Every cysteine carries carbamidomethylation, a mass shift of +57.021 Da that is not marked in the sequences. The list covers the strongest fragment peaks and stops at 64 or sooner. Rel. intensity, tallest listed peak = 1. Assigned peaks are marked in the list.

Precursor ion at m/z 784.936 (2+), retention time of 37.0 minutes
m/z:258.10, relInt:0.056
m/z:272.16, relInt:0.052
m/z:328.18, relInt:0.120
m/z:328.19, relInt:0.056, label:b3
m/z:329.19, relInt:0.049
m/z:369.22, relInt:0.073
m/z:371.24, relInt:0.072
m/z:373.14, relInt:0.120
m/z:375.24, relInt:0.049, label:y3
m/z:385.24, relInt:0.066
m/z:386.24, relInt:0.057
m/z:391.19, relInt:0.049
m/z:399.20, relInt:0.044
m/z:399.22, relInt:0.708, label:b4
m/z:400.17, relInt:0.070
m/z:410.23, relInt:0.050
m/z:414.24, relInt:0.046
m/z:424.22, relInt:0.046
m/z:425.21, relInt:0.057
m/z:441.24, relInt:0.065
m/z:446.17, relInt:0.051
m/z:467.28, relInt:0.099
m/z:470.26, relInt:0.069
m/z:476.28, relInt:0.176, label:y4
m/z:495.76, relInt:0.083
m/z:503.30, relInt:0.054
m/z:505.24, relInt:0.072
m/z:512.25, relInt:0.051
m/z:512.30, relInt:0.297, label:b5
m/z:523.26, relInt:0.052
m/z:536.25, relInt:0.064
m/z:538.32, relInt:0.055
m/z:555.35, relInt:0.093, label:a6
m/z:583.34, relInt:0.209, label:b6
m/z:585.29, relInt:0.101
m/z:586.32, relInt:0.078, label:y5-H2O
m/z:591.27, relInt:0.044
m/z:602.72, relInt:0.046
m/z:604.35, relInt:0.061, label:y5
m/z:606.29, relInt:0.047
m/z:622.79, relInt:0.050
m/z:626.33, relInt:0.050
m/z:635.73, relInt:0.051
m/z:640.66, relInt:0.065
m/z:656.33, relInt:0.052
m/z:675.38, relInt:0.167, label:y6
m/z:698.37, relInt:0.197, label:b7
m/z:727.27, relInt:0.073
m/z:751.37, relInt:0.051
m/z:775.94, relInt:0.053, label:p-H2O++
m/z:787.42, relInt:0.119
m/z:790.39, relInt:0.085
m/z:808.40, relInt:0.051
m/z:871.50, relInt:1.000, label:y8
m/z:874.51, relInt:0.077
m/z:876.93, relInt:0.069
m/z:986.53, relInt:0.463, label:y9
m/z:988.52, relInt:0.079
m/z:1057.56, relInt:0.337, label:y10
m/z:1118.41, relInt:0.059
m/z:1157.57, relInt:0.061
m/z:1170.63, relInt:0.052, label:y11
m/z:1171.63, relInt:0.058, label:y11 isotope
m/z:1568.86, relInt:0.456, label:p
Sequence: VLDAIADPVAQTTVR
Confidence: near certain
Close rivals: none close
PTMs: none
Molecular formula: C68H117N19O23
Calculated mass: 1567.8570 Da
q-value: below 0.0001
Taxon: Caulobacter vibrioides
Order not shown by the fragments: V1-D3, P8-V9, T13-R15

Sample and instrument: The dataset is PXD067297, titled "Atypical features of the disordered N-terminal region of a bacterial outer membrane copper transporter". Sample organism: Caulobacter vibrioides NA1000. Sample conditions: strain: NA1000; medium: PYE. Peptides were generated by digestion with trypsin. The instrument used was timsTOF Pro.